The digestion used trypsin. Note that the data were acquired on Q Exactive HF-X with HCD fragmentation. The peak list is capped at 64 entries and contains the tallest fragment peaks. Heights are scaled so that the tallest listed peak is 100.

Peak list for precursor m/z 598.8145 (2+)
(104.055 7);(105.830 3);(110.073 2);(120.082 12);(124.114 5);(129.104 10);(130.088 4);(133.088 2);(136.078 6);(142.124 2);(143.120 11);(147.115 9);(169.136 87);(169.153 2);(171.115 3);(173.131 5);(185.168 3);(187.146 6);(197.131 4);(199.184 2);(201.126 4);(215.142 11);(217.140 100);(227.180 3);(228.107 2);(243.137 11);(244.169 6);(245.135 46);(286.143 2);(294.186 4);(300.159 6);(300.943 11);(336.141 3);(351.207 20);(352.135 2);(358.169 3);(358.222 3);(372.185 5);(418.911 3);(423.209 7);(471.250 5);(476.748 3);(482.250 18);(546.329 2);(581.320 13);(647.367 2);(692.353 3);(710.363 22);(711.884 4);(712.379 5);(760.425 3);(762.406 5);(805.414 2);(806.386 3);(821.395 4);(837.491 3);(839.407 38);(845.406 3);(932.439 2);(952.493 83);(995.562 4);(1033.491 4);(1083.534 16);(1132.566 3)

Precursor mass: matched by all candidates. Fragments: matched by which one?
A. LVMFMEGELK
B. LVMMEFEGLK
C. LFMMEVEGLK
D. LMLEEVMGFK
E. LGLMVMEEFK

D. For the b and y ions, the match counts are 2 for A, 2 for B, 3 for C, 12 for D and 4 for E.

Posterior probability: 0.99
Matched peaks: {"147.115": "y1", "294.186": "y2", "351.207": "y3", "482.250": "y4", "581.320": "y5", "710.363": "y6", "839.407": "y7", "952.493": "y8", "476.748": "y8(2+)", "1083.534": "y9", "245.135": "b2", "358.222": "b3", "129.104": "y1-18", "130.088": "y1-17", "692.353": "y6-18", "821.395": "y7-18", "217.140": "a2", "215.142": "int. LE-28", "243.137": "int. LE", "336.141": "int. MGF", "471.250": "int. LEEV", "104.055": "M immonium", "120.082": "F immonium"}